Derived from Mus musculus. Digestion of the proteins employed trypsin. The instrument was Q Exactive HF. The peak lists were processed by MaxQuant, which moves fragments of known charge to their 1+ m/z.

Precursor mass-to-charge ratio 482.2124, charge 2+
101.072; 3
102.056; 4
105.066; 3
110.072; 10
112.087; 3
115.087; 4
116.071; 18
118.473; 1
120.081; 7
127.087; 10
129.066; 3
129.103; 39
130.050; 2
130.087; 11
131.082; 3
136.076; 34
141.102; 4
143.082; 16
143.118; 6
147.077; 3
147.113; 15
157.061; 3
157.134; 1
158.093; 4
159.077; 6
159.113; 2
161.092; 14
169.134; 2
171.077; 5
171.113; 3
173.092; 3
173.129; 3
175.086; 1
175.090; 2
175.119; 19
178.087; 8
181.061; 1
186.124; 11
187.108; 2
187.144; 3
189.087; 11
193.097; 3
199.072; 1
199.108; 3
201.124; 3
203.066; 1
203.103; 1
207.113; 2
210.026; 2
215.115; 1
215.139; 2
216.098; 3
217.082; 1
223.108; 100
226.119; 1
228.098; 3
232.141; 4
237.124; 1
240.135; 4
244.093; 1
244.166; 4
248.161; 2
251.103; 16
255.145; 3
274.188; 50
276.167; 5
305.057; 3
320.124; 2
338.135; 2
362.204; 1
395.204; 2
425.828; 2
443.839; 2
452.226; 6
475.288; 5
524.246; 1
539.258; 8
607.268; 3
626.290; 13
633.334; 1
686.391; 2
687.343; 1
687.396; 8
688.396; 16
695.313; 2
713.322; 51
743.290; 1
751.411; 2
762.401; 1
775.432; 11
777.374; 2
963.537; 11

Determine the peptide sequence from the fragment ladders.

The neutral mass calculated from the precursor m/z 482.2124 and charge 2+ is 962.410 Da.

The y series is read from the C-terminus and starts from water plus a proton (19.018):
y1 175.119: +156.101 = R
y2 232.141: +57.022 = G
y3 395.204: +163.063 = Y
y4 452.226: +57.022 = G
y5 539.258: +87.032 = S
y6 626.290: +87.032 = S
y7 713.322: +87.032 = S
MH+ minus the last y ion: 250.10 = possibly S + Y (order not shown)

From the N-terminus, the b series, with one proton (1.007) as its origin:
b2 251.103: +250.096 = possibly S + Y (order not shown)
b3 338.135: +87.032 = S

Result: {250.096}SSSGYGR, incomplete where a mass is shown.

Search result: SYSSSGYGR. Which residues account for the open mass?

SY accounts for the 250.096 gap (calc. 250.095).
Calculated mass 962.409 Da; observed 962.410 Da.

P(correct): 0.99
Assignments: y1 = 175.119; y2 = 232.141; y3 = 395.204; y4 = 452.226; y5 = 539.258; y6 = 626.290; y7 = 713.322; b2 = 251.103; b3 = 338.135; y1-NH3 = 158.093; y2-NH3 = 215.115; y7-H2O = 695.313; b3-H2O = 320.124; a2 = 223.108; imm R-NH3 = 112.087; imm Y = 136.076